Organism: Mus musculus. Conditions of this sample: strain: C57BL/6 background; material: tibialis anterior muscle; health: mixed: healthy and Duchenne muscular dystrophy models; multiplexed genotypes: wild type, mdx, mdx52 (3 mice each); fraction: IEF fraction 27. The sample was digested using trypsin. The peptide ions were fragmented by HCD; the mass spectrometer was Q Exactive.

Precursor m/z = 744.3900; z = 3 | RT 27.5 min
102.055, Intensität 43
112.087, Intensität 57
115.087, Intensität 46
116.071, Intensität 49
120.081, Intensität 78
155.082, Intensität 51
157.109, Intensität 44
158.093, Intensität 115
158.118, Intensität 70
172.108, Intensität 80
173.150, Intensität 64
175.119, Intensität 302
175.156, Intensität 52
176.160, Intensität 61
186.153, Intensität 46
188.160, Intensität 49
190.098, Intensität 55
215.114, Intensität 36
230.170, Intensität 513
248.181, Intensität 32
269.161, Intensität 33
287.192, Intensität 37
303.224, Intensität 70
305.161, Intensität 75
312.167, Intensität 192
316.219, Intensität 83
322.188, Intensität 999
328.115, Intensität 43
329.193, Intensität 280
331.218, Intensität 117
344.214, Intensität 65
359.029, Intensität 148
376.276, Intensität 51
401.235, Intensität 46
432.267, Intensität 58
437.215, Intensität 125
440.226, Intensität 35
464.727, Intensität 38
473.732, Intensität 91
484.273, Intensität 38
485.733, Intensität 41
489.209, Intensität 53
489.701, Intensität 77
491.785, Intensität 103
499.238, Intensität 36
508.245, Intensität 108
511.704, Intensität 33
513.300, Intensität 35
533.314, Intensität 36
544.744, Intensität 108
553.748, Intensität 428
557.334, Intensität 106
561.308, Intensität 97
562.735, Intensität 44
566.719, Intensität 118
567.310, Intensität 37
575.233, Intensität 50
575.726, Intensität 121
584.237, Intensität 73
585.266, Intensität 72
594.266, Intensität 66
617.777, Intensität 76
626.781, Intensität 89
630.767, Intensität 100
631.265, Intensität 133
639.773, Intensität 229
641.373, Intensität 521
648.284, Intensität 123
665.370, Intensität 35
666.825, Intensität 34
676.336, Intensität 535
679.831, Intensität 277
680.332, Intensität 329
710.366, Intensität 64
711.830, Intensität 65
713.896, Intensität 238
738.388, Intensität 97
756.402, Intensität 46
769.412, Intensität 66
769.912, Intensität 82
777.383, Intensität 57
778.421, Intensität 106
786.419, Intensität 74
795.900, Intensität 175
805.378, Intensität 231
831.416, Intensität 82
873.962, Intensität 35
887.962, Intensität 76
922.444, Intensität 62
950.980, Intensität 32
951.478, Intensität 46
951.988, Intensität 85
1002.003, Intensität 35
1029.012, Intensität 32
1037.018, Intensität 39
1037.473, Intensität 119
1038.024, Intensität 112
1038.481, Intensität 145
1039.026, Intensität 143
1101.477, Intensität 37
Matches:
- [TMT6plex]-TTEDEPSEK[TMT6plex]DALQPGR | confident
Chemical formula: C88[13C]8H157N23[15N]2O35 | Calculated mass: 2230.1483 Da | Precursor mass error: -0.1 ppm | Share of listed intensity explained: 42% | Bonds covered: 13 of 15 | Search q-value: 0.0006 | Protein: Fructose-1,6-bisphosphatase isozyme 2 (Fbp2, P70695)
Labelled peaks:
imm. E: 102.055
imm. R-NH3: 112.087
y1-H2O: 157.109
y1-NH3: 158.093
y1: 175.119
y2-NH3: 215.114
whole tag: 230.170
a1: 303.224
y3-NH3: 312.167
y3: 329.193
b1: 331.218
b2: 432.267
y4-NH3: 440.226
a3: 533.314
y8 2+: 557.334
b3: 561.308
y6: 641.373
y10 2+: 665.370
b4: 676.336
y11 2+: 713.896
b9 2+: 738.388
y7: 756.402
y12-H2O 2+: 769.412
y12-NH3 2+: 769.912
a5: 777.383
y12 2+: 778.421
int PSEK[TMT6plex]D: 786.419
b10 2+: 795.900
b5: 805.378
b11 2+: 831.416
b12 2+: 887.962
y15 2+: 950.980
y15 2+ iso1: 951.478
b13 2+: 951.988